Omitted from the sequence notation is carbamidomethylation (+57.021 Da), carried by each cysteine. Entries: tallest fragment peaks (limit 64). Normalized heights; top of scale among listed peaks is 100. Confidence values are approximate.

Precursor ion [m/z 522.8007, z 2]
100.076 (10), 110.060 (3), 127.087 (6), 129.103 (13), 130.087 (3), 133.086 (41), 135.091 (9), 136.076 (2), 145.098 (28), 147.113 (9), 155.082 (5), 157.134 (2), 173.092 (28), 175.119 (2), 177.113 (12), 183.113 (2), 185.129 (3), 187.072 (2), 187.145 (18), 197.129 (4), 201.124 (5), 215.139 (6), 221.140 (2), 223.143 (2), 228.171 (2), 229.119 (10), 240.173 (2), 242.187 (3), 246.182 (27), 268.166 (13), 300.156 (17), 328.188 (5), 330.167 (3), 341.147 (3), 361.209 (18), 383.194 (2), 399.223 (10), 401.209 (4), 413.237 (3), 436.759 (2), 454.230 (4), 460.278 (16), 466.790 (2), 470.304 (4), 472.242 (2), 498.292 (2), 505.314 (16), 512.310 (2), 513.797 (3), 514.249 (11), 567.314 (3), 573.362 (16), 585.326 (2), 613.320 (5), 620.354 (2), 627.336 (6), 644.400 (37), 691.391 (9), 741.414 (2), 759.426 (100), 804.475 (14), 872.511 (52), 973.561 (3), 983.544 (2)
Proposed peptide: ATIDALVDVK
Probability: 99%
Mods: none
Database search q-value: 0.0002
From protein: Small ribosomal subunit protein uS5 (rpsE, Q9KP01)
Residues whose order the peaks leave open: none
Peak labels: 129.103 y1-18, 130.087 y1-17, 145.098 a2, 147.113 y1, 155.082 b2-18, 157.134 internal AL-28, 173.092 b2, 185.129 internal AL, 187.072 internal DA, 187.145 internal TI-28, 197.129 internal TI-18, 201.124 internal ID-28, 215.139 internal TI, 228.171 y2-18, 229.119 internal ID, 246.182 y2, 268.166 b3-18, 300.156 internal IDA, 328.188 internal LVD, 330.167 internal TID, 361.209 y3, 383.194 b4-18, 399.223 internal DALV, 436.759 y8^2, 454.230 b5-18, 460.278 y4, 472.242 b5, 513.797 prec-18^2, 567.314 b6-18, 573.362 y5, 585.326 b6, 644.400 y6, 741.414 y7-18, 759.426 y7, 872.511 y8, 973.561 y9

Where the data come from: The sample was sourced from Vibrio cholerae O1 biovar El Tor str. N16961. Conditions of this sample: strain: N16961; material: membrane fraction; fraction: gel band 10. The proteins had been digested by trypsin. These spectra were measured on Orbitrap Fusion Lumos.